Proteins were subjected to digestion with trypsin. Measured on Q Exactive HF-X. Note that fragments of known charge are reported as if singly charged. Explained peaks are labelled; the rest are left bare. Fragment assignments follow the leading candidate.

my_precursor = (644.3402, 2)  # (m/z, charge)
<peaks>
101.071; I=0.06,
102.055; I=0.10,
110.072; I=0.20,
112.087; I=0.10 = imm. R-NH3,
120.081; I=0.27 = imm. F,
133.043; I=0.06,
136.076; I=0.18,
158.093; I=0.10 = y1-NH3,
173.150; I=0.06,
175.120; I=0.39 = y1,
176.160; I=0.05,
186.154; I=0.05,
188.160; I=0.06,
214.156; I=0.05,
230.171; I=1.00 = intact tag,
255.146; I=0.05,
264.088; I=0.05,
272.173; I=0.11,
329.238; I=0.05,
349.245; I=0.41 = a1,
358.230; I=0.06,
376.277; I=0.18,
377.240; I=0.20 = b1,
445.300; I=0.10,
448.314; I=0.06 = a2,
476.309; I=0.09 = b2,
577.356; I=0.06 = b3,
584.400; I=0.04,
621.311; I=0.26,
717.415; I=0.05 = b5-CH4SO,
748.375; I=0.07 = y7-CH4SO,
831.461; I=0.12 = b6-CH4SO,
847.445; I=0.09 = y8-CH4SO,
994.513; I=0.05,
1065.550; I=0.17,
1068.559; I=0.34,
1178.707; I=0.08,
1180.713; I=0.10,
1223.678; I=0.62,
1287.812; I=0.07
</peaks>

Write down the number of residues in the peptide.
It has 9 residues.

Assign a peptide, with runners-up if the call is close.
1. (tmt)-FVTM(ox)GNFAR, 95%